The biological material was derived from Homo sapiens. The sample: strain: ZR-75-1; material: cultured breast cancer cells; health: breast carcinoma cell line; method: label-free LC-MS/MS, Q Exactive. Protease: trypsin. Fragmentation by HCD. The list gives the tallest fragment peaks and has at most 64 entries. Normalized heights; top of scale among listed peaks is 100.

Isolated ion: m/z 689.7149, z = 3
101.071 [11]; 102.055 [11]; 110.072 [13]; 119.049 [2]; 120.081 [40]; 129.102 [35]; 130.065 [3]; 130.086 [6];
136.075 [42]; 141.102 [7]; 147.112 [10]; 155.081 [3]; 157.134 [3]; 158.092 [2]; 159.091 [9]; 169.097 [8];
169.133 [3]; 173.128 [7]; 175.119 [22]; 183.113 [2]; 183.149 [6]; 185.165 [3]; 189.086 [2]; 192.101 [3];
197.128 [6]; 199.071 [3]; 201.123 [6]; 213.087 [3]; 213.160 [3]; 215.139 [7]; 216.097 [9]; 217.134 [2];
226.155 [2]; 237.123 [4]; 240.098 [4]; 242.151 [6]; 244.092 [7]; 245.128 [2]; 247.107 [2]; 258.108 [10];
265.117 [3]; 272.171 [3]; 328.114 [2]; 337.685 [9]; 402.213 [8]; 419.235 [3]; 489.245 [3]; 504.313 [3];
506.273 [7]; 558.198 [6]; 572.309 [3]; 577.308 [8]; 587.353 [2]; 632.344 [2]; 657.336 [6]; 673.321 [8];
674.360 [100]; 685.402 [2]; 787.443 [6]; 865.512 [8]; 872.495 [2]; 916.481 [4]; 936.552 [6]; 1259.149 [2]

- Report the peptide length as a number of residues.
  18 residues in total.

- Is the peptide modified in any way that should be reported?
  No.

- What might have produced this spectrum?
  YTIKVLFASQEIPASPFR
Assignment confidence: 99%

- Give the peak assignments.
  175.119 y1, 419.235 y3, 506.273 y4, 577.308 y5, 674.360 y6, 337.685 y6++, 787.443 y7, 916.481 y8, 265.117 b2, 865.512 b7, 936.552 b8, 158.092 y1-NH3, 402.213 y3-NH3, 489.245 y4-NH3, 245.128 y4-NH3++, 657.336 y6-NH3, 247.107 b2-H2O, 587.353 b5-H2O, 632.344 b11-NH3++, 237.123 a2, 141.102 int(PA-CO), 169.097 int(PA), 185.165 int(VL-CO), 197.128 int(TI-H2O), 213.160 int(VL), 215.139 int(TI), 216.097 int(SQ), 240.098 int(QE-H2O), 258.108 int(QE), 101.071 Q immonium, 102.055 E immonium, 120.081 F immonium, 136.075 Y immonium

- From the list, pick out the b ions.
  b2, b7 and b8.